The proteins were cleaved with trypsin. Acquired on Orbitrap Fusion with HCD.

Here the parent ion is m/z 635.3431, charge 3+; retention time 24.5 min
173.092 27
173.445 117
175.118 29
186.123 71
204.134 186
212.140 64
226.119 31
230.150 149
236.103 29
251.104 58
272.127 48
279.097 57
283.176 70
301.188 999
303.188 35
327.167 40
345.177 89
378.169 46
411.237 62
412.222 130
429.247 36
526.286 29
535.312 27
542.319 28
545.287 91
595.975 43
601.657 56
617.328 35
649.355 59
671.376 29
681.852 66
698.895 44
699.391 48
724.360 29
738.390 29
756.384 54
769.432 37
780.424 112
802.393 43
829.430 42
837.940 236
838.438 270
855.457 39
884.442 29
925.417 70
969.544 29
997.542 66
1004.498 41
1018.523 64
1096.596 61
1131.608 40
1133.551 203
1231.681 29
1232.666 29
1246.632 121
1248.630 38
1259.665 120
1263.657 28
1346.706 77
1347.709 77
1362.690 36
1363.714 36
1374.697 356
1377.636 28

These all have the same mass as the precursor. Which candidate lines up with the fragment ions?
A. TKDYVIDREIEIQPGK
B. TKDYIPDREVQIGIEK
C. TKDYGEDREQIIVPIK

A, i.e. TKDYVIDREIEIQPGK. b and y ions with a match: 15 for A, 6 for B and 6 for C.

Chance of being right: 99%
Interpreted peaks: 301.19 [y3]; 838.44 [y14^2 isotope]; 837.94 [y14^2]; 204.13 [y2]; 230.15 [b2]; 412.22 [y4-NH3]; 780.42 [y13^2]; 345.18 [b3]; 186.12 [y2-H2O]; 283.18 [y3-H2O]; 681.85 [b11^2]; 212.14 [b2-H2O]; 411.24 [y4-H2O]; 649.36 [y11^2]; 251.10 [internal DY-CO]; 279.10 [internal DY]; 601.66 [y15^3]; 699.39 [y12^2 isotope]; 378.17 [internal DYV]; 698.90 [y12^2]; 829.43 [y14-NH3^2]; 327.17 [b3-H2O]; 1362.69 [b11]; 429.25 [y4]; 617.33 [b10^2]; 226.12 [internal QP]; 671.38 [y6]; 738.39 [b12^2]; 173.09 [b3^2]